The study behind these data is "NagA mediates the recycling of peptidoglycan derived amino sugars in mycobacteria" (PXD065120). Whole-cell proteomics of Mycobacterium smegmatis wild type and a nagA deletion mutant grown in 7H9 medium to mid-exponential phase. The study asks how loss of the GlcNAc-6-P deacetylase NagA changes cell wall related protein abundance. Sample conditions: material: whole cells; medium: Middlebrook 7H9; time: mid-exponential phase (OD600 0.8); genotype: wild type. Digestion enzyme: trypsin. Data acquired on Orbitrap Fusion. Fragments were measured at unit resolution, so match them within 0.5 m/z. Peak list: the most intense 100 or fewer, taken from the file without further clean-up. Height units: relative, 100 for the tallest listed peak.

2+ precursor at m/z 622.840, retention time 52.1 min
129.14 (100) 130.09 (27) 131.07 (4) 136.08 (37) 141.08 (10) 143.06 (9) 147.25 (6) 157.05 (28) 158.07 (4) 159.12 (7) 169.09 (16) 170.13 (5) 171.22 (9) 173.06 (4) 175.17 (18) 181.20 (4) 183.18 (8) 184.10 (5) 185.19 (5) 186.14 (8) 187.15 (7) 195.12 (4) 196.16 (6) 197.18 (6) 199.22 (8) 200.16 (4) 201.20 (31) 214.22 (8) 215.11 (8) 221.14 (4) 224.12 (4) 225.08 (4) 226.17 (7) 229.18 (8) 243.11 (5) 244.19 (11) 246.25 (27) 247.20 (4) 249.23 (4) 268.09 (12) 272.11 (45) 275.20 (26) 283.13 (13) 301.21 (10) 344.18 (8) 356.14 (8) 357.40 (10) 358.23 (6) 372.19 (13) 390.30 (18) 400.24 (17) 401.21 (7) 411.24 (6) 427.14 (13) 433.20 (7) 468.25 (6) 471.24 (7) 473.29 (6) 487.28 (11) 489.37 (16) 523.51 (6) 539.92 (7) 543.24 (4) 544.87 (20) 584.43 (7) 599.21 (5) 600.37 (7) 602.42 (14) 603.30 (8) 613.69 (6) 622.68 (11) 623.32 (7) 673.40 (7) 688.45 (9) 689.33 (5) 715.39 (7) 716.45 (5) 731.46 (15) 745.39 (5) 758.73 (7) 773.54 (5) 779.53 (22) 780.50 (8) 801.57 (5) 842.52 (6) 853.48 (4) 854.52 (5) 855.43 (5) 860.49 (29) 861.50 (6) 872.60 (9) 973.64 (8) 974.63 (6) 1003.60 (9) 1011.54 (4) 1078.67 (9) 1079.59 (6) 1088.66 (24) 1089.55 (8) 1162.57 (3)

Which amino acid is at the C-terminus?
It is lysine (K).

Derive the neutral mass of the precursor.
1243.665 Da, obtained as 2 × (m/z − 1.00728).

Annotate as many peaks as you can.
[(147.25, "y1"), (275.20, "y2"), (390.30, "y3"), (489.37, "y4"), (602.42, "y5"), (731.46, "y6"), (860.49, "y7"), (973.64, "y8"), (487.28, "y8(2+)"), (1088.66, "y9"), (544.87, "y9(2+)"), (157.05, "b2"), (272.11, "b3"), (372.19, "y3-18"), (584.43, "y5-18"), (842.52, "y7-18"), (129.14, "a2"), (244.19, "a3"), (861.50, "y7 M+1"), (1089.55, "y9 M+1")]

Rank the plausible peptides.
GVDIEELVDKK
Reliability: 99%
Could also be: n/a